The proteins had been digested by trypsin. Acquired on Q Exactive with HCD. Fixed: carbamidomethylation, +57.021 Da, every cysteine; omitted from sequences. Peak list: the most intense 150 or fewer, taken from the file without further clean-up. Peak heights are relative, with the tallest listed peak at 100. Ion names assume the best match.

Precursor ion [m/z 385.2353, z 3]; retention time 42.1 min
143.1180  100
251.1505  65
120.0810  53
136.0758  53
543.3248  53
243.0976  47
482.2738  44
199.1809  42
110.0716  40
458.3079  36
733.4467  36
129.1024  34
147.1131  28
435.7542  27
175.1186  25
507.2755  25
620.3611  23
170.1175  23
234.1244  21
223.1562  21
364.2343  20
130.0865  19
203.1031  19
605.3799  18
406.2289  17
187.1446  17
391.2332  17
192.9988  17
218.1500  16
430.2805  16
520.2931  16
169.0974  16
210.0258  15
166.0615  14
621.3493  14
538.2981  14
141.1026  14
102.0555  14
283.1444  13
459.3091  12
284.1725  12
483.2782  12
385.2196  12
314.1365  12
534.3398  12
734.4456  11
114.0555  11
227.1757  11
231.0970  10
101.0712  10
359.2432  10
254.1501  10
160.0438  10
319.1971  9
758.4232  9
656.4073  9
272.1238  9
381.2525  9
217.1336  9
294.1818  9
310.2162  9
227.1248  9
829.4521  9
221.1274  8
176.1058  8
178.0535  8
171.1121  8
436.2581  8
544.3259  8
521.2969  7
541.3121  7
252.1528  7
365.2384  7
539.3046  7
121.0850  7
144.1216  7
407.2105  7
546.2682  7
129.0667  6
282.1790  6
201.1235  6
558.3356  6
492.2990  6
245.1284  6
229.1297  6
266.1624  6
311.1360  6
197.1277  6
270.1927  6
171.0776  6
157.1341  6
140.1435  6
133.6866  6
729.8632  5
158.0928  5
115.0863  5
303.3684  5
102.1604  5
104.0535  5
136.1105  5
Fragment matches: 147.1131 is y1+ +K, 218.1500 is y2+ +A, 319.1971 is y3+ +T, 406.2289 is y4+ +S, 507.2755 is y5+ +T, 620.3611 is y6+ +I, 733.4467 is y7+ +L, 435.7542 is y8++ +H, 492.2990 is y9++ +L, 171.1121 is b2+ +GI, 534.3398 is b5+ +LHL, 129.1024 is y1-H2O+, 130.0865 is y1-NH3+, 201.1235 is y2-NH3+, 143.1180 is a2+, 364.2343 is int(ILH), 110.0716 is immonium H, 144.1216 is a2+ iso1, 365.2384 is int(ILH) iso1, 436.2581 is y8++ iso1, 734.4456 is y7+ iso1
Potential peptides: {"GILHLITSTAK": "high, 99%"}
Formula: C52H92N14O15
Calculated monoisotopic mass: 1152.6867 Da
Precursor mass error: -2.2 ppm
Bonds covered: 9 of 10
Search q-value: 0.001
Observed mass: 1152.684 Da